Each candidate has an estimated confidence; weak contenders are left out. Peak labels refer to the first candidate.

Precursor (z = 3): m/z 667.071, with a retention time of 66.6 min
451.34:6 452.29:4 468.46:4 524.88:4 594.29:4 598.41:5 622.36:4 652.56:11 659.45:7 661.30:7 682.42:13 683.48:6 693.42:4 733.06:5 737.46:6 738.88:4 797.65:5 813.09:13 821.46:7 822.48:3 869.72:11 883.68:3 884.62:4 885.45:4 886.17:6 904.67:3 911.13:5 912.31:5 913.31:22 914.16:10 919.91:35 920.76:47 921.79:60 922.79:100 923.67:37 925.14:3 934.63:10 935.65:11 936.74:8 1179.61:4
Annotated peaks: b3 (594.29), b9²⁺ (659.45), y6 (682.42), y6 M+1 (683.48), b4 (693.42), y14²⁺ (797.65), b12²⁺ (813.09), b5 (821.46), b5 M+1 (822.48), b13²⁺ (869.72), b14²⁺ (913.31), y8-NH3 (934.63), b6 (935.65), b6 M+1 (936.74)
Top hit: [TMTpro]-TSTVQNLLRPPIISR - very strong
Mods: a TMTpro tag on the N-terminus; Molecular formula: C82[13C]7H156N24[15N]2O25; Explained intensity: 24%; Cleavages seen: 9 of 14; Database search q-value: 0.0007; Measured neutral mass: 1998.191 Da; Order not shown by the fragments: S2-T3, L7-R9, P10-I12

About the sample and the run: Biological source: Homo sapiens. Conditions of this sample: material: retina (macular punch inferior to fovea); mixed in multiplex: post-mortem interval 12 h and 18 h, 7 donors; fraction: high pH fraction 32% acetonitrile. Protein digestion was performed with trypsin. Acquired on Orbitrap Eclipse with CID. Fragment masses are of low resolution, good to about 0.5 m/z.